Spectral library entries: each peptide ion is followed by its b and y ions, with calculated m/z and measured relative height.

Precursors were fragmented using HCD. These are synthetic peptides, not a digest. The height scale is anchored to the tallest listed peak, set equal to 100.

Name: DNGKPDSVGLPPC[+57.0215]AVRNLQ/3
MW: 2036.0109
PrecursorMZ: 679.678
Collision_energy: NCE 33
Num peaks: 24
147.08 29 y1
230.08 2 b2
260.16 4 y2
287.10 1 b3
415.19 1 b4
430.72 1 y7^2+
435.70 1 b9^2+
479.25 25 y8^2+
492.24 1 b10^2+
512.25 1 b5
527.78 100 y9^2+
530.30 3 y4
540.77 1 b11^2+
627.27 1 b6
629.37 3 y5
700.41 5 y6
714.31 1 b7
813.37 1 b8
860.44 7 y7
870.40 8 b9
889.44 3 b17^2+
957.49 21 y8
983.48 6 b10
1054.55 11 y9

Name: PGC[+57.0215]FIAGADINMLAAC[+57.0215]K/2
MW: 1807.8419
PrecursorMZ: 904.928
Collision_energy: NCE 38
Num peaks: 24
147.11 8 y1
155.08 15 b2
307.14 33 y2
315.11 100 b3
378.18 20 y3
449.22 29 y4
462.18 47 b4
562.30 16 y5
575.26 13 b5
646.30 8 b6
693.34 11 y6
703.32 1 b7
774.36 4 b8
807.39 12 y7
889.39 7 b9
920.47 5 y8
1002.47 3 b10
1035.50 4 y9
1106.53 1 y10
1116.51 6 b11
1163.55 7 y11
1234.59 13 y12
1247.55 2 b12
1347.68 1 y13

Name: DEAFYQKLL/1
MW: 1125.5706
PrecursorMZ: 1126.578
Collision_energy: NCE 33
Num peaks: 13
245.08 34 b2
245.19 2 y2
316.11 100 b3
373.28 24 y3
463.18 48 b4
501.34 6 y4
626.25 15 b5
664.40 5 y5
754.30 5 b6
811.47 2 y6
882.40 1 b7
995.48 22 b8
1011.55 1 y8

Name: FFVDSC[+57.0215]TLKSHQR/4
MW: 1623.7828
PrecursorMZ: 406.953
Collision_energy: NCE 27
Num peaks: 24
175.12 7 y1
220.62 1 y3^2+
264.14 1 y4^2+
295.14 10 b2
303.18 9 y2
328.19 4 y5^2+
343.85 2 y8^3+
372.86 3 y9^3+
384.73 6 y6^2+
394.21 1 b3
411.20 5 y10^3+
435.25 12 y7^2+
440.24 6 y3
444.22 5 y11^3+
515.27 11 y8^2+
527.27 20 y4
549.77 3 b9^2+
558.78 43 y9^2+
596.27 1 b5
616.30 100 y10^2+
655.36 13 y5
665.83 13 y11^2+
768.45 5 y6
869.50 4 y7

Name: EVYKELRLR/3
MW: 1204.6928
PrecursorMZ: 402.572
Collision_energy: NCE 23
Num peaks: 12
175.12 1 y1
229.12 5 b2
279.20 45 y4^2+
288.20 1 y2
343.72 7 y5^2+
392.18 1 b3
407.77 19 y6^2+
489.30 100 y7^2+
516.30 1 b8^2+
520.28 1 b4
538.83 9 y8^2+
649.32 6 b5

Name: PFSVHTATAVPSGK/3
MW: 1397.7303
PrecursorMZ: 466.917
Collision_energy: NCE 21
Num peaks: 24
147.11 15 y1
194.61 7 y4^2+
204.13 7 y2
245.13 23 b2
284.65 30 b5^2+
330.19 10 y7^2+
335.17 55 b6^2+
370.69 48 b7^2+
388.22 68 y4
416.23 8 y9^2+
421.21 24 b8^2+
431.23 7 b4
456.73 32 b9^2+
484.76 15 y10^2+
487.29 19 y5
506.27 21 b10^2+
558.32 23 y6
568.29 18 b5
577.81 100 y12^2+
651.35 96 y13^2+
659.37 68 y7
730.41 36 y8
831.46 15 y9
1011.53 7 b10

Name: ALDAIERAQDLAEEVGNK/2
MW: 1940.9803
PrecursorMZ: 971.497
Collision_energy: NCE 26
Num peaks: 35
147.11 15 y1
185.13 3 b2
261.16 26 y2
300.16 10 b3
318.18 99 y3
371.19 14 b4
417.25 72 y4
484.28 4 b5
542.28 4 b10^2+
546.29 49 y5
598.82 4 b11^2+
613.32 4 b6
634.34 10 b12^2+
665.34 9 y12^2+
675.33 29 y6
698.86 19 b13^2+
746.37 32 y7
763.38 24 b14^2+
769.42 12 b7
812.91 8 b15^2+
821.92 79 y15^2+
840.46 8 b8
859.45 94 y8
879.44 11 y16^2+
968.52 27 b9
974.48 18 y9
1083.54 100 b10
1102.54 3 y10
1196.63 27 b11
1267.66 23 b12
1329.68 4 y12
1396.71 21 b13
1525.75 24 b14
1624.82 18 b15
1681.84 8 b16

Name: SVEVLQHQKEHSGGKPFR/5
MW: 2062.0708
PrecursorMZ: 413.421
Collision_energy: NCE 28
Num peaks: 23
175.12 14 y1
183.12 25 y4^3+
187.11 38 b2
210.12 29 y3^2+
295.83 4 y8^3+
322.19 7 y2
374.71 16 y7^2+
415.22 4 b4
419.24 56 y3
424.23 14 y11^3+
443.24 16 y8^2+
461.24 28 b8^2+
469.91 57 y12^3+
487.25 8 b13^3+
507.76 14 y9^2+
512.60 15 y13^3+
550.29 100 y14^3+
583.32 21 y15^3+
626.33 11 y16^3+
635.84 10 y11^2+
661.38 12 y6
704.37 21 y12^2+
748.41 10 y7

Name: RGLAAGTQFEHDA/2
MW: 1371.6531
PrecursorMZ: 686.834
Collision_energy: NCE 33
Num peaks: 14
205.08 3 y2
342.14 68 y3
398.25 12 b4
451.75 4 b9^2+
469.29 15 b5
471.18 12 y4
526.31 6 b6
584.80 33 b11^2+
618.25 4 y5
627.36 15 b7
642.31 69 b12^2+
755.42 40 b8
902.48 23 b9
1031.53 100 b10

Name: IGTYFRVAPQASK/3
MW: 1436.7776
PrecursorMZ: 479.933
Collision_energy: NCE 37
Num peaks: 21
147.11 50 y1
171.11 26 b2
234.14 87 y2
265.65 2 y5^2+
272.16 1 b3
305.18 49 y3
369.70 4 b6^2+
433.24 7 y4
502.29 14 y9^2+
530.29 54 y5
583.82 17 y10^2+
601.33 11 y6
634.34 19 y11^2+
662.85 100 y12^2+
700.40 13 y7
738.39 26 b6
856.50 6 y8
908.50 2 b8
1003.57 16 y9
1133.61 5 b10
1166.63 4 y10

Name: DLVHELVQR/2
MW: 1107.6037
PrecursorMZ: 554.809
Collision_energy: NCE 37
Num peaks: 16
175.12 19 y1
229.12 44 b2
303.18 7 y2
328.19 2 b3
391.22 100 y6^2+
402.25 12 y3
440.75 12 y7^2+
465.25 7 b4
497.30 2 y8^2+
515.33 47 y4
594.29 8 b5
644.37 84 y5
707.37 4 b6
781.43 74 y6
806.44 2 b7
880.50 16 y7